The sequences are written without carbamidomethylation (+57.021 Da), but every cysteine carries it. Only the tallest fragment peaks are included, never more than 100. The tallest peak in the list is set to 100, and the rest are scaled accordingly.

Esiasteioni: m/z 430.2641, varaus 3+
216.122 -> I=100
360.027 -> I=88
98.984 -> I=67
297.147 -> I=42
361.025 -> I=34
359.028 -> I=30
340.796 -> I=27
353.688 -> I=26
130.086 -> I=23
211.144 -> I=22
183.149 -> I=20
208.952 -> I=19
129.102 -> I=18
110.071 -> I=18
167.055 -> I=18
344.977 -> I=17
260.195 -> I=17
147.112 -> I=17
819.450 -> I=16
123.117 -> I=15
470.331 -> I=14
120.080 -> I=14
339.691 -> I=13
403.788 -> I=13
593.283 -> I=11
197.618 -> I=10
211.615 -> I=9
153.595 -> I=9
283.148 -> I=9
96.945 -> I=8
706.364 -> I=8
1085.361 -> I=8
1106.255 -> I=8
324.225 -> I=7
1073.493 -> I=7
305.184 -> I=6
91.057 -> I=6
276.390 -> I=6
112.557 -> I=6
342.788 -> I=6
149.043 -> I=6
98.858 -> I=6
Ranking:
#1 RQHGNLLPLLK: 99%
Protein match: Putative (Glutamate-ammonia-ligase) adenylyltransferase, subunit A (Modular protein) (NITMOv2_1289, A0A0K2GAU2)
Taxon: Nitrospira moscoviensis
Neutral mass: 1287.770 Da
Order not shown by the fragments: R1-H3, G4-N5, P8-L9
Assignments: {"147.11": "y1", "260.20": "y2", "470.33": "y4", "211.62": "b3^2", "593.28": "b5", "297.15": "b5^2", "706.36": "b6", "353.69": "b6^2", "819.45": "b7", "129.10": "y1-H2O", "130.09": "y1-NH3", "324.23": "int(LLP)", "110.07": "imm(H)"}

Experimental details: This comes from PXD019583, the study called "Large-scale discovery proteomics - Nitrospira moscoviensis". organism=Nitrospira moscoviensis. Sample conditions: run type: fraction series; strain: M-1; genome: NZ_CP011801.1; material: cells; medium: NOB mineral salts medium with nitrite; setting: membrane bioreactor, steady state; extract: soluble protein fraction, high pH reversed-phase fractionated; fraction: high pH fraction 7. The peptides come from proteins digested with trypsin. Instrument of acquisition: Q Exactive.